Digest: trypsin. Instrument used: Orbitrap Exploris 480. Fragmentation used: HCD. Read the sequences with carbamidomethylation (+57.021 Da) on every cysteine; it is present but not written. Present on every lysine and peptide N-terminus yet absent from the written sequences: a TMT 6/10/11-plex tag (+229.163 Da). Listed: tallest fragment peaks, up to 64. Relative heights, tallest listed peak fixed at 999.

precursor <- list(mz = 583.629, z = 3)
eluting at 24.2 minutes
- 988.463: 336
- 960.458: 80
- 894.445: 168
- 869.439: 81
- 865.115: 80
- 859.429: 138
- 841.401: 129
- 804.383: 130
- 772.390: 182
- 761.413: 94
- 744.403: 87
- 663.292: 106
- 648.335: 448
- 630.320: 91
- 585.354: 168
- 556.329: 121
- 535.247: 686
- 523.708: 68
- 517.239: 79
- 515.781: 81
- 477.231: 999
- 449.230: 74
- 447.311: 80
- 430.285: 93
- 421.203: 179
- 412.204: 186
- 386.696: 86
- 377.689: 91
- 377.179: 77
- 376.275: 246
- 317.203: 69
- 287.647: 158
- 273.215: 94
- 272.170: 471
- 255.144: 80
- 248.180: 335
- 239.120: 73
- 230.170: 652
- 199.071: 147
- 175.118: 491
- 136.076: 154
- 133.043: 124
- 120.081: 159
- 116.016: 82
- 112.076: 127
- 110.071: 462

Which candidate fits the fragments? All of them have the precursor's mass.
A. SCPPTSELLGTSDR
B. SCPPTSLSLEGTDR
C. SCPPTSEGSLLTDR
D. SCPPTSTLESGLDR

The answer is A, SCPPTSELLGTSDR. b and y ions matched in the spectrum: 10 for A, 5 for B, 7 for C and 6 for D.

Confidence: near certain
Ion assignments: 175.118 [y1]; 377.179 [y3]; 535.247 [y5]; 648.335 [y6]; 761.413 [y7]; 317.203 [b1]; 477.231 [b2]; 772.390 [b5]; 859.429 [b6]; 988.463 [b7]; 517.239 [y5-18]; 630.320 [y6-18]; 744.403 [y7-17]; 960.458 [y9-17]; 841.401 [b6-18]; 449.230 [a2]; 133.043 [imm(C(cam))]; 230.170 [tag ion]